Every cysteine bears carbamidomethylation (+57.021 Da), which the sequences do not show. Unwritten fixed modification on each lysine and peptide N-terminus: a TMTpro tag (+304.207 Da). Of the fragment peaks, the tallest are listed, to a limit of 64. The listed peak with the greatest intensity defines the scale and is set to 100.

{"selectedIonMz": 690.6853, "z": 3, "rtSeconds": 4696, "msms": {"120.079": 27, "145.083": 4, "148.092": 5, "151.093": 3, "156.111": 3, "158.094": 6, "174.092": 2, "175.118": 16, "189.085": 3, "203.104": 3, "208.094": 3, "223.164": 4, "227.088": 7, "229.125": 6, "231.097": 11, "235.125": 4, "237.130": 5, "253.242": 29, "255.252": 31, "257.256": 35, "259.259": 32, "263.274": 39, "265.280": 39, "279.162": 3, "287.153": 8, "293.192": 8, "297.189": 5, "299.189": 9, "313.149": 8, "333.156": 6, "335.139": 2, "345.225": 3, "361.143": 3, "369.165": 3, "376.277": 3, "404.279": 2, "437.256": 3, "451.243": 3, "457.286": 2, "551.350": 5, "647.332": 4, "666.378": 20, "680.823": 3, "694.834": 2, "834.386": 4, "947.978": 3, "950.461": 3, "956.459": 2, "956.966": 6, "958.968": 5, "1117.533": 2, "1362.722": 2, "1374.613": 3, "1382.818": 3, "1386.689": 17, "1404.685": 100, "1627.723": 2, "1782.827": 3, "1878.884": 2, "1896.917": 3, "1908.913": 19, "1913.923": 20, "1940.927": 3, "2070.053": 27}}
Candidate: VFDPSSSENREETLR
Assignment confidence: 0.90
Monoisotopic mass: 2069.0350 Da; Matched intensity: 28%; Bond coverage: 6 of 14; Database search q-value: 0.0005; Neutral mass: 2069.034 Da
What each peak is: y1 +R = 175.118 | y5 = 647.332 | y12 = 1404.685 | b1 +V = 404.279 | b2 +F = 551.350 | b3 +D = 666.378 | b13 = 1782.827 | y1-NH3 = 158.094 | b14-NH3 = 1878.884 | imm F = 120.079

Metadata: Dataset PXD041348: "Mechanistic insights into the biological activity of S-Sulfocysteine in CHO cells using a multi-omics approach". The material is from Cricetulus griseus. Recorded for this sample: run type: fraction series; strain: CHO-K1 GS; material: cells; extract: tryptic peptides, high pH reversed-phase fraction; fraction: fraction 2. The digesting enzyme was trypsin. The peptides were measured on timsTOF Pro.